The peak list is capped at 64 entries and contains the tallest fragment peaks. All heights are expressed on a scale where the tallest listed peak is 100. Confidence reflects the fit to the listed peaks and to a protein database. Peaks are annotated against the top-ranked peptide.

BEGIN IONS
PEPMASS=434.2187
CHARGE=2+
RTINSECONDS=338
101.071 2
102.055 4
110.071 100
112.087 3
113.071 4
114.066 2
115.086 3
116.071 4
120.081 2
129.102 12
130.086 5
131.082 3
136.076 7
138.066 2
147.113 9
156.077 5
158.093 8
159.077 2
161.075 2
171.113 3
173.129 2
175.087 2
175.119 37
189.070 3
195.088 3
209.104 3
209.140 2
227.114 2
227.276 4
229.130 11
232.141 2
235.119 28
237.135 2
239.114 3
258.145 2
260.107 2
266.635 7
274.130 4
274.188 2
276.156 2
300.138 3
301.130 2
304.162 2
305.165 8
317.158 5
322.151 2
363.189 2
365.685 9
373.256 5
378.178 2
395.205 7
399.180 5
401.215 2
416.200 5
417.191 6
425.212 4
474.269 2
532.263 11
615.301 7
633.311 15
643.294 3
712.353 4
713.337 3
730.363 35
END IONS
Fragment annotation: immonium H (110.071), y1 (175.119), y6 (730.363), b2 (235.119), y5 (633.311), y4 (532.263), y6^2+ (365.685), y1-NH3 (158.093), y5-H2O (615.301), immonium Y (136.076), y3 (395.205), y4^2+ (266.635), y5^2+ (317.158), precursor-H2O^2+ (425.212), y6-H2O (712.353), y6-NH3 (713.337), immonium R-NH3 (112.087), TH internal (239.114), HY internal (301.130), y2 (232.141), y3-NH3 (378.178)
Proposed sequence: HPTHYGR
Est. probability: 90%
Competing matches: none found
Molecular formula: C38H54N14O10 | Precursor mass error: +9.3 ppm | Matched intensity: 66% | Peptide ends: one end was not made by the enzyme | Order taken from the database: none

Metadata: Protease: trypsin. Fragmentation = HCD.